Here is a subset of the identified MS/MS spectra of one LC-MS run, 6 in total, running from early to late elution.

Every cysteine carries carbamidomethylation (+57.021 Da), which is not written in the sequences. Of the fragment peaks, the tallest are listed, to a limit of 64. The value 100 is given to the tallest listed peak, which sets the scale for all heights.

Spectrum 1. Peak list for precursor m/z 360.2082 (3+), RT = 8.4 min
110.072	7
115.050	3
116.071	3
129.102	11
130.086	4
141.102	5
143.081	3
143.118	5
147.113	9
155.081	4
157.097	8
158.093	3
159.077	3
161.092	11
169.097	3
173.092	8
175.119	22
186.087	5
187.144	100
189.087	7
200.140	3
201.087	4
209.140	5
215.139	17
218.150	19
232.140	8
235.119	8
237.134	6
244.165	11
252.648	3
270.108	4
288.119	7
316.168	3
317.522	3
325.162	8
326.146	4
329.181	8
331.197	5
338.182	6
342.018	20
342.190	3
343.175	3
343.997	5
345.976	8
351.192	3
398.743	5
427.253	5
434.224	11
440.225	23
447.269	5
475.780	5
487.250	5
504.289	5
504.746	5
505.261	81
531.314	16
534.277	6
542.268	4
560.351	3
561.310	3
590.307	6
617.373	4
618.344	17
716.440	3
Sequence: APHVISK[GG]GR
Estimated probability: 0.90
Chemical formula: C46H79N17O13
Monoisotopic mass: 1077.6043 Da
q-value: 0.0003
Observed mass: 1077.603 Da
What each peak is:
110.072	7	H immonium
115.050	3	?
116.071	3	?
129.102	11	?
130.086	4	?
141.102	5	a2
143.081	3	?
143.118	5	?
147.113	9	?
155.081	4	?
157.097	8	?
158.093	3	y1-NH3
159.077	3	?
161.092	11	?
169.097	3	b2
173.092	8	?
175.119	22	y1
186.087	5	?
187.144	100	?
189.087	7	?
200.140	3	?
201.087	4	?
209.140	5	?
215.139	17	?
218.150	19	?
232.140	8	y2
235.119	8	?
237.134	6	?
244.165	11	?
252.648	3	?
270.108	4	?
288.119	7	?
316.168	3	?
317.522	3	?
325.162	8	?
326.146	4	?
329.181	8	?
331.197	5	?
338.182	6	?
342.018	20	?
342.190	3	?
343.175	3	?
343.997	5	?
345.976	8	?
351.192	3	?
398.743	5	?
427.253	5	?
434.224	11	?
440.225	23	?
447.269	5	?
475.780	5	?
487.250	5	?
504.289	5	y8^2+
504.746	5	?
505.261	81	?
531.314	16	?
534.277	6	?
542.268	4	?
560.351	3	?
561.310	3	y4
590.307	6	?
617.373	4	?
618.344	17	?
716.440	3	?

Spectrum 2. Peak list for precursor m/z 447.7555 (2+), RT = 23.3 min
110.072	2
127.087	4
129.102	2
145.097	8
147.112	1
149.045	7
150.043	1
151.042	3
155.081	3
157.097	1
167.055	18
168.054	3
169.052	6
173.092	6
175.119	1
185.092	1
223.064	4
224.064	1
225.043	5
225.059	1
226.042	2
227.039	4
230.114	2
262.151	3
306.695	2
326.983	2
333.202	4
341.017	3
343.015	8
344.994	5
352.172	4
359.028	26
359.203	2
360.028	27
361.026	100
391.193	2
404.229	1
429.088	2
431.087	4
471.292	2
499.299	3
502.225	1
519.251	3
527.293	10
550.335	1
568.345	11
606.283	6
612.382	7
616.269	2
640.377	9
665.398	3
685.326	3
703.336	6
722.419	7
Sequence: TAGPPPGLGK
Estimated probability: 0.90
Chemical formula: C40H67N11O12
Monoisotopic mass: 893.4971 Da
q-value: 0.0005
Observed mass: 893.496 Da
What each peak is:
110.072	2	?
127.087	4	?
129.102	2	y1-H2O
145.097	8	a2
147.112	1	y1
149.045	7	?
150.043	1	?
151.042	3	?
155.081	3	b2-H2O
157.097	1	?
167.055	18	?
168.054	3	?
169.052	6	?
173.092	6	b2
175.119	1	?
185.092	1	?
223.064	4	?
224.064	1	?
225.043	5	?
225.059	1	?
226.042	2	?
227.039	4	?
230.114	2	b3
262.151	3	?
306.695	2	?
326.983	2	?
333.202	4	y7^2+
341.017	3	?
343.015	8	?
344.994	5	?
352.172	4	?
359.028	26	?
359.203	2	?
360.028	27	?
361.026	100	?
391.193	2	?
404.229	1	?
429.088	2	?
431.087	4	?
471.292	2	y5
499.299	3	?
502.225	1	?
519.251	3	?
527.293	10	?
550.335	1	?
568.345	11	y6
606.283	6	?
612.382	7	?
616.269	2	?
640.377	9	?
665.398	3	y7
685.326	3	?
703.336	6	?
722.419	7	y8

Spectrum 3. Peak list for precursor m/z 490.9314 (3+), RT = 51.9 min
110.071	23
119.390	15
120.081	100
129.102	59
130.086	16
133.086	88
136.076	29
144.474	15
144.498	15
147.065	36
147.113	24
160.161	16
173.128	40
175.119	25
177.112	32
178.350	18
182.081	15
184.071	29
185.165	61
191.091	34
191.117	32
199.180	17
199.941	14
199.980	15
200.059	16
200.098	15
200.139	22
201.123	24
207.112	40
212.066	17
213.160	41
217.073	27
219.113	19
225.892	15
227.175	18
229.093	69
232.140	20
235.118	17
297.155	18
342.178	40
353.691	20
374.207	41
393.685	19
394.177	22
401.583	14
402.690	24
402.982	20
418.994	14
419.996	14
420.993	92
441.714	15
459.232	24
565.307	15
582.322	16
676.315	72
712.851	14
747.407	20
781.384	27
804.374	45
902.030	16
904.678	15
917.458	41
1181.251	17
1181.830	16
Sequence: NNIIVLQGSYHGR
Estimated probability: 0.99
Chemical formula: C64H103N21O19
Monoisotopic mass: 1469.7739 Da
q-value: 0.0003
Observed mass: 1469.772 Da
What each peak is:
110.071	23	H immonium
119.390	15	?
120.081	100	?
129.102	59	?
130.086	16	?
133.086	88	?
136.076	29	Y immonium
144.474	15	?
144.498	15	?
147.065	36	?
147.113	24	?
160.161	16	?
173.128	40	?
175.119	25	y1
177.112	32	?
178.350	18	?
182.081	15	?
184.071	29	?
185.165	61	?
191.091	34	?
191.117	32	?
199.180	17	?
199.941	14	?
199.980	15	?
200.059	16	?
200.098	15	?
200.139	22	?
201.123	24	?
207.112	40	?
212.066	17	b2-NH3
213.160	41	?
217.073	27	?
219.113	19	?
225.892	15	?
227.175	18	?
229.093	69	b2
232.140	20	y2
235.118	17	?
297.155	18	?
342.178	40	b3
353.691	20	?
374.207	41	?
393.685	19	y7-H2O^2+
394.177	22	y7-NH3^2+
401.583	14	?
402.690	24	y7^2+
402.982	20	?
418.994	14	?
419.996	14	?
420.993	92	?
441.714	15	?
459.232	24	y8^2+
565.307	15	y10^2+
582.322	16	?
676.315	72	y6
712.851	14	?
747.407	20	?
781.384	27	?
804.374	45	y7
902.030	16	?
904.678	15	?
917.458	41	y8
1181.251	17	?
1181.830	16	?

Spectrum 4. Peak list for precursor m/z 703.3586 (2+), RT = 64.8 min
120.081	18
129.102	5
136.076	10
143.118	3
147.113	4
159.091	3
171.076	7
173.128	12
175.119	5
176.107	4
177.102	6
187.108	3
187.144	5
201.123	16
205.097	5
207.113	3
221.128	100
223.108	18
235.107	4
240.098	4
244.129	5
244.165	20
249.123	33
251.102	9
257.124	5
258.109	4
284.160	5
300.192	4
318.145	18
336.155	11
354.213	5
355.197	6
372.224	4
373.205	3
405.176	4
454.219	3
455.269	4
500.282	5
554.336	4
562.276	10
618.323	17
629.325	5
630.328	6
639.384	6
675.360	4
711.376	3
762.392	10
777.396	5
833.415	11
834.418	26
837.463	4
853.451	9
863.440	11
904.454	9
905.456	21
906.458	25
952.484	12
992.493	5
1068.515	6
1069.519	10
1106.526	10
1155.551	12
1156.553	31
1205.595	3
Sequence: SLVNETSLGGMAAR
Estimated probability: 0.90
Chemical formula: C57H100N18O21S
Monoisotopic mass: 1404.7031 Da
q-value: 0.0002
Observed mass: 1404.703 Da
What each peak is:
120.081	18	?
129.102	5	?
136.076	10	?
143.118	3	?
147.113	4	?
159.091	3	?
171.076	7	?
173.128	12	a2
175.119	5	y1
176.107	4	?
177.102	6	?
187.108	3	?
187.144	5	?
201.123	16	b2
205.097	5	?
207.113	3	?
221.128	100	?
223.108	18	?
235.107	4	?
240.098	4	?
244.129	5	?
244.165	20	?
249.123	33	?
251.102	9	?
257.124	5	?
258.109	4	?
284.160	5	?
300.192	4	b3
318.145	18	?
336.155	11	?
354.213	5	?
355.197	6	?
372.224	4	?
373.205	3	?
405.176	4	?
454.219	3	?
455.269	4	?
500.282	5	?
554.336	4	?
562.276	10	y6
618.323	17	?
629.325	5	?
630.328	6	?
639.384	6	?
675.360	4	y7
711.376	3	?
762.392	10	y8
777.396	5	?
833.415	11	?
834.418	26	?
837.463	4	?
853.451	9	?
863.440	11	y9
904.454	9	?
905.456	21	?
906.458	25	?
952.484	12	?
992.493	5	?
1068.515	6	?
1069.519	10	?
1106.526	10	y11
1155.551	12	?
1156.553	31	?
1205.595	3	y12

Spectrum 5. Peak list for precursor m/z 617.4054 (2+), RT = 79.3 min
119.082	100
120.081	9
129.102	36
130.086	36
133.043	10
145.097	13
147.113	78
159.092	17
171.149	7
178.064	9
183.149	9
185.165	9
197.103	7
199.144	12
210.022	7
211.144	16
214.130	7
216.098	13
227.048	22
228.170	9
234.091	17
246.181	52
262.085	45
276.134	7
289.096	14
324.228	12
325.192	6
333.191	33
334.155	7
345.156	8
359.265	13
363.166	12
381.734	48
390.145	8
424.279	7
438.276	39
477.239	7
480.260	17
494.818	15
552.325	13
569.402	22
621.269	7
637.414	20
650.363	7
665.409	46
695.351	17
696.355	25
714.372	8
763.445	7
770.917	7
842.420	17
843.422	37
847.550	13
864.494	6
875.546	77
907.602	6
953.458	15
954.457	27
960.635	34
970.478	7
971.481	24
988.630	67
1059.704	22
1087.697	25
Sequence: GRLPQIPLIVK
Estimated probability: 0.99
Chemical formula: C58H104N16O13
Monoisotopic mass: 1232.7969 Da
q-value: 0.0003
Observed mass: 1232.796 Da
What each peak is:
119.082	100	?
120.081	9	?
129.102	36	y1-H2O
130.086	36	y1-NH3
133.043	10	?
145.097	13	?
147.113	78	y1
159.092	17	?
171.149	7	?
178.064	9	?
183.149	9	int. LP-CO
185.165	9	?
197.103	7	b2-NH3
199.144	12	?
210.022	7	?
211.144	16	int. LP
214.130	7	b2
216.098	13	?
227.048	22	?
228.170	9	y2-H2O
234.091	17	?
246.181	52	y2
262.085	45	?
276.134	7	?
289.096	14	?
324.228	12	int. IPL
325.192	6	?
333.191	33	?
334.155	7	?
345.156	8	?
359.265	13	y3
363.166	12	?
381.734	48	b7^2+
390.145	8	?
424.279	7	?
438.276	39	b8^2+
477.239	7	?
480.260	17	?
494.818	15	b9^2+
552.325	13	b5
569.402	22	y5
621.269	7	?
637.414	20	a6
650.363	7	?
665.409	46	b6
695.351	17	?
696.355	25	?
714.372	8	?
763.445	7	?
770.917	7	?
842.420	17	?
843.422	37	?
847.550	13	a8
864.494	6	?
875.546	77	b8
907.602	6	y8
953.458	15	?
954.457	27	?
960.635	34	a9
970.478	7	?
971.481	24	?
988.630	67	b9
1059.704	22	a10
1087.697	25	b10
Further peaks fit a co-eluting peptide: TCQFSQFWK, charge 2, m/z 616.28; its peaks: 262.085: b2; 333.191: y2; 390.145: b3; 480.260: y3; 695.351: y5; 842.420: y6; 970.478: y7

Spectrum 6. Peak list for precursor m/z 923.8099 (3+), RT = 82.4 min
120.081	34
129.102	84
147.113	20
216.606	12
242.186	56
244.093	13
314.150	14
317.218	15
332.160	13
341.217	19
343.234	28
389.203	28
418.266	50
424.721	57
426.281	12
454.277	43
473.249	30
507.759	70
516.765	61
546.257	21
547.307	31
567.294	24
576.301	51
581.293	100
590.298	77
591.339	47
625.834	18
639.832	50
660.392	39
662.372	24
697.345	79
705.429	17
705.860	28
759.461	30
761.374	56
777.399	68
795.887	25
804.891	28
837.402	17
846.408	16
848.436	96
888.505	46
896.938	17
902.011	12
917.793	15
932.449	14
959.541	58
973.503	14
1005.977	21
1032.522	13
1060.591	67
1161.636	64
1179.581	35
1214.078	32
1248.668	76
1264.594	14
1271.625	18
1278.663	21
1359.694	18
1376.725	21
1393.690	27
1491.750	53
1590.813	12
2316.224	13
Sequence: RSPIHADAPSFVDQSTTAEVLETGIK
Estimated probability: 0.99
Chemical formula: C120H193N33O42
Monoisotopic mass: 2768.3981 Da
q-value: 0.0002
Observed mass: 2768.408 Da
What each peak is:
120.081	34	F immonium
129.102	84	y1-H2O
147.113	20	y1
216.606	12	?
242.186	56	y2-H2O
244.093	13	int. DQ
314.150	14	int. PSF-H2O
317.218	15	y3
332.160	13	int. PSF
341.217	19	?
343.234	28	?
389.203	28	b7^2+
418.266	50	y4
424.721	57	b8^2+
426.281	12	a4
454.277	43	b4
473.249	30	b9^2+
507.759	70	b10-H2O^2+
516.765	61	b10^2+
546.257	21	int. PSFVD
547.307	31	y5
567.294	24	?
576.301	51	?
581.293	100	b11-H2O^2+
590.298	77	b11^2+
591.339	47	b5
625.834	18	?
639.832	50	b12^2+
660.392	39	y6
662.372	24	b6
697.345	79	b13^2+
705.429	17	?
705.860	28	?
759.461	30	y7
761.374	56	b14^2+
777.399	68	b7
795.887	25	b15-H2O^2+
804.891	28	b15^2+
837.402	17	?
846.408	16	b16-H2O^2+
848.436	96	b8
888.505	46	y8
896.938	17	b17-H2O^2+
902.011	12	?
917.793	15	?
932.449	14	b18-H2O^2+
959.541	58	y9
973.503	14	?
1005.977	21	b19^2+
1032.522	13	b10
1060.591	67	y10
1161.636	64	y11
1179.581	35	b11
1214.078	32	?
1248.668	76	y12
1264.594	14	?
1271.625	18	?
1278.663	21	b12
1359.694	18	y13-NH3
1376.725	21	y13
1393.690	27	b13
1491.750	53	y14
1590.813	12	y15
2316.224	13	?

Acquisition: Derived from Phaffia rhodozyma. Conditions of this sample: strain: CBS 6938; material: cells; time: 12 h culture; extract: K-ε-GG ubiquitin remnant peptide enrichment. The digest was prepared with trypsin. Which instrument and fragmentation? Q Exactive HF-X and HCD.